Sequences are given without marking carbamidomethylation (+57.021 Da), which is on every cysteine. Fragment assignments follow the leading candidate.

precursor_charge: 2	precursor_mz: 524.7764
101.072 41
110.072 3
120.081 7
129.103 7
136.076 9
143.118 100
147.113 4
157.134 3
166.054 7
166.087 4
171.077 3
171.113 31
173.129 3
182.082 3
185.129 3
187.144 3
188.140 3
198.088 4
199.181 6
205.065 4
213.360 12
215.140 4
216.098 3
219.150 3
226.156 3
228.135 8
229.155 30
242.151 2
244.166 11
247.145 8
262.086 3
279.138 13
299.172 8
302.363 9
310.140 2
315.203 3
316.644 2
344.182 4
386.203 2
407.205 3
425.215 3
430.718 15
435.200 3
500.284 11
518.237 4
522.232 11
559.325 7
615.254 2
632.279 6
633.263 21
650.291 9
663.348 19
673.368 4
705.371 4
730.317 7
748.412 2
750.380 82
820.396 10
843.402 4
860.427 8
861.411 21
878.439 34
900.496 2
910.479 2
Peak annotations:
- 229.155: y2
- 344.182: y3
- 500.284: y4
- 663.348: y5
- 750.380: y6
- 878.439: y7
- 171.113: b2
- 299.172: b3
- 386.203: b4
- 705.371: b6
- 820.396: b7
- 860.427: y7-H2O
- 861.411: y7-NH3
- 430.718: y7-H2O++
- 143.118: a2
- 198.088: internal QS-H2O
- 216.098: internal QS
- 242.151: internal LQ
- 407.205: internal SYR
- 435.200: internal YRD
- 522.232: internal SYRD
- 101.072: Q immonium
- 136.076: Y immonium
Putative IDs:
1. GLQSYRDPL: confident
Mods: none
Monoisotopic mass: 1047.5349 Da
Backbone bonds with an ion: 6 of 8
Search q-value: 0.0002
Observed mass: 1047.538 Da
Peptide ends: one end was not made by the enzyme
Order not shown by the fragments: G1-L2, P8-L9

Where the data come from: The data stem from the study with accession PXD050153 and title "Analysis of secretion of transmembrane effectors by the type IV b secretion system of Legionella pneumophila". The sample originates from Legionella pneumophila. The peptides result from digestion with trypsin. Fragmentation by HCD; spectra measured on Q Exactive.